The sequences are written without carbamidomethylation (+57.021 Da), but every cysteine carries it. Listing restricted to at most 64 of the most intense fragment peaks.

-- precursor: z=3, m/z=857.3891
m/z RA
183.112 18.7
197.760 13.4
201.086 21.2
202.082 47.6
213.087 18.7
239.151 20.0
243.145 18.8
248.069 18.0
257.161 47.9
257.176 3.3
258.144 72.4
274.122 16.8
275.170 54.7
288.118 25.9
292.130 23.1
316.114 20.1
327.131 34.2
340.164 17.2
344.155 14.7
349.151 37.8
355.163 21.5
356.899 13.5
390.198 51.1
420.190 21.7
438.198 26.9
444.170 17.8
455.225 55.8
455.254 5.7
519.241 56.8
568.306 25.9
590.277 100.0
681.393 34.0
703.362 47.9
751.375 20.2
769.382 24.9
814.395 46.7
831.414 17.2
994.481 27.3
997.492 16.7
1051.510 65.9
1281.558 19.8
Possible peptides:
#1 NSPDNKIICSCTEGYQLAEDQK: 90%
Theoretical neutral mass: 2569.1425 Da
Error: +1.2 ppm
Bond coverage: 10 of 21
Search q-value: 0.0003
Protein: Coagulation factor IX (F9, P16296)
Location: 140-161
Precursor neutral mass: 2569.145 Da
Order not shown by the fragments: N1-S2, P3-I7, I8-E13, Q21-K22
Fragment matches:
ion	m/z
y2	275.170
y3	390.198
y4	519.241
y5	590.277
y6	703.362
y7	831.414
y8	994.481
y9	1051.510
b2	202.082
b7	769.382
y2-H2O	257.161
y2-NH3	258.144
y7-NH3	814.395
b7-H2O	751.375
AE internal	201.086
PD internal	213.087
NK internal	243.145
CS internal	248.069
IC internal	274.122
TEG internal	288.118
YQ internal	292.130
AED internal	316.114
PDN internal	327.131
GYQ internal	349.151
AEDQ internal	444.170
PDNK internal	455.225
PDNKI internal	568.306
PDNKII internal	681.393

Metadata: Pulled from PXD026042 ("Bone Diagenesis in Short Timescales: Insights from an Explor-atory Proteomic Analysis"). The sample material stems from Rattus rattus. Recorded for this sample: material: limb bone; extract: acid-insoluble guanidine hydrochloride extract. Cleavage enzyme: trypsin. MS used: Q Exactive HF.